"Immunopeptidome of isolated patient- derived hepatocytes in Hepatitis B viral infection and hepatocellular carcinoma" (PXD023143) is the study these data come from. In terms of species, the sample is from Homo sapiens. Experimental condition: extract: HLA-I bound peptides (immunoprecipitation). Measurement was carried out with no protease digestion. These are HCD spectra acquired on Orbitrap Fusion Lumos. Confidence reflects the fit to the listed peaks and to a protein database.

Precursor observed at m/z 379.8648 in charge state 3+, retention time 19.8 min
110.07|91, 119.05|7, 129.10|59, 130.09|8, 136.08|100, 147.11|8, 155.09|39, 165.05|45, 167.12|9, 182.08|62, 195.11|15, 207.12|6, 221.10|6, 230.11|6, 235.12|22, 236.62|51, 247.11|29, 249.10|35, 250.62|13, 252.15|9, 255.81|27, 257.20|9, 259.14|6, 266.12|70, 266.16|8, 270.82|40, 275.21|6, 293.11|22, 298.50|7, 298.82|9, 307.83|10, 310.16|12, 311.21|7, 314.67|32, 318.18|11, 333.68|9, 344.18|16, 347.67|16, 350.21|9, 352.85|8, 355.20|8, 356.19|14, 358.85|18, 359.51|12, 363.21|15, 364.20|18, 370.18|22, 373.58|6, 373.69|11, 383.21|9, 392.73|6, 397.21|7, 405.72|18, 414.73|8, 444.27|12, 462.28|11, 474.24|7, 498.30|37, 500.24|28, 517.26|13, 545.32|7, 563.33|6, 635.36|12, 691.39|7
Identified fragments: y1 = 182.08, b2 = 266.12, b4 = 500.24, b4(2+) = 250.62, b5(2+) = 314.67, b6(2+) = 364.20, b7(2+) = 414.73, y2-NH3 = 293.11, b2-NH3 = 249.10, b6-H2O(2+) = 355.20, b7-H2O(2+) = 405.72, int PH-CO = 207.12, int TQ = 230.11, int PH = 235.12, int HK = 266.16, int PHK = 363.21, int PHKV = 462.28, int PHKVT = 563.33, int PHKVTQ = 691.39, imm H = 110.07, imm Y = 136.08
Candidate sequences:
1) HQPHKVTQY, probability 0.99
PTMs: none | Molecular formula: C51H76N16O14 | Matched intensity: 46% | Neutral mass: 1136.573 Da | Stretches of unproven order: H1-Q2, P3-H4